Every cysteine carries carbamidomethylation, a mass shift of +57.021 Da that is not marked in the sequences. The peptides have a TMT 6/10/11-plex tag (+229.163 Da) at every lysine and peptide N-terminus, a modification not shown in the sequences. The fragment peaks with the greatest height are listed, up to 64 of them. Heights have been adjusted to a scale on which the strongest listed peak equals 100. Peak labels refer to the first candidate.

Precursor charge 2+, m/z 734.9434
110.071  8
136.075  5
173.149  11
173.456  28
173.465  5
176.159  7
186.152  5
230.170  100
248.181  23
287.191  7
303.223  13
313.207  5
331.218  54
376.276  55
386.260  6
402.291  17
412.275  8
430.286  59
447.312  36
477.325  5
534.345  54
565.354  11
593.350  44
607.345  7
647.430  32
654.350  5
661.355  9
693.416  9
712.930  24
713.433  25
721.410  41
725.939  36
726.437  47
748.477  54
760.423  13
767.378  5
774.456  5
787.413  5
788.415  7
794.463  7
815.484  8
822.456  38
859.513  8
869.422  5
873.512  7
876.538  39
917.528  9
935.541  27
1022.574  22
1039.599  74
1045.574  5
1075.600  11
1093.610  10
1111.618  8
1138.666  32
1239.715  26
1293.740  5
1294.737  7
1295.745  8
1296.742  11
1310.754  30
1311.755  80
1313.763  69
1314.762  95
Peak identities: {"y1 +K": 376.276, "y2 +A": 447.312, "y3 +S": 534.345, "y4 +L": 647.430, "y5 +T": 748.477, "y6 +Q": 876.538, "y7 +Y": 1039.599, "y8 +V": 1138.666, "b1 +T": 331.218, "b2 +V": 430.286, "b3 +Y": 593.350, "b4 +Q": 721.410, "b5 +T": 822.456, "b6 +L": 935.541, "b7 +S": 1022.574, "b8 +A": 1093.610, "y6-NH3": 859.513, "b2-H2O": 412.275, "b6-H2O": 917.528, "b8-H2O": 1075.600, "a1": 303.223, "a2": 402.291, "a3": 565.354, "a4": 693.416, "a5": 794.463, "precursor-H2O(2+)": 725.939, "immonium Y": 136.075, "cleaved tag": 230.170, "precursor-H2O(2+)+i": 726.437}
Best candidate: TVYQTLSAK
Match confidence: 99%
Alternatives: none
Chemical formula: C61[13C]8H115N13[15N]2O19
Calculated monoisotopic mass: 1467.8703 Da
Bonds covered: 8 of 8
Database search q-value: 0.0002

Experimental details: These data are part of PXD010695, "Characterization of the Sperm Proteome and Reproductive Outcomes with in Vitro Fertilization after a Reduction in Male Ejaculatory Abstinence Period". The sample originates from Homo sapiens. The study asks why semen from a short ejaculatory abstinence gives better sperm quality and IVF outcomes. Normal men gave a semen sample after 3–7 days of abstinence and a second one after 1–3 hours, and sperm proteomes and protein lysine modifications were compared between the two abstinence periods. Sample details: material: sperm from semen; clinical group: normal. Enzymatic digestion was performed using trypsin. Instrument used: Orbitrap Fusion. Fragmentation used: HCD.